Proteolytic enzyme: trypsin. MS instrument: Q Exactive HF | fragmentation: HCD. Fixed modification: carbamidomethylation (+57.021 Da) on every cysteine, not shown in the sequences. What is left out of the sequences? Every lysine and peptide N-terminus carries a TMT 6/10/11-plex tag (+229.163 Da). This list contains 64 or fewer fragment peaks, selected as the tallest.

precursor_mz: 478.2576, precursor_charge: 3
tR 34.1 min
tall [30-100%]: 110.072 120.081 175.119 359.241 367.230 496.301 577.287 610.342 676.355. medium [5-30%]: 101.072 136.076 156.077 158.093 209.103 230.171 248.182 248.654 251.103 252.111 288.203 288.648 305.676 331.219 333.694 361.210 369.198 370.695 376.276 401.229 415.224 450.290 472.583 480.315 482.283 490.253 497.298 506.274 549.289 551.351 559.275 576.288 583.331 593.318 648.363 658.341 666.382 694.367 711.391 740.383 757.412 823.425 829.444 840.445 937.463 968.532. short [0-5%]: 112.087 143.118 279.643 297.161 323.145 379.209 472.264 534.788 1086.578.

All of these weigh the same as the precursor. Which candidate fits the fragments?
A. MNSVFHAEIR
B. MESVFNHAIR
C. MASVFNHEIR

Option B.

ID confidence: 0.99
Fragment matches: [(120.081, "imm. F"), (577.287, "b3"), (110.072, "imm. H"), (676.355, "b4"), (175.119, "y1"), (359.241, "y3"), (496.301, "y4"), (610.342, "y5"), (230.171, "cleaved tag"), (490.253, "b2"), (248.654, "y4^2"), (757.412, "y6"), (288.203, "y2"), (648.363, "a4"), (472.583, "precursor-NH3^3"), (823.425, "b5"), (937.463, "b6"), (740.383, "y6-NH3"), (559.275, "b3-H2O"), (593.318, "y5-NH3"), (361.210, "b1"), (549.289, "a3"), (658.341, "b4-H2O"), (370.695, "y6-NH3^2"), (158.093, "y1-NH3"), (252.111, "int. NH"), (305.676, "y5^2"), (209.103, "int. HA"), (297.161, "y5-NH3^2"), (379.209, "y6^2"), (112.087, "imm. R-NH3"), (323.145, "int. NHA"), (472.264, "y8^2")]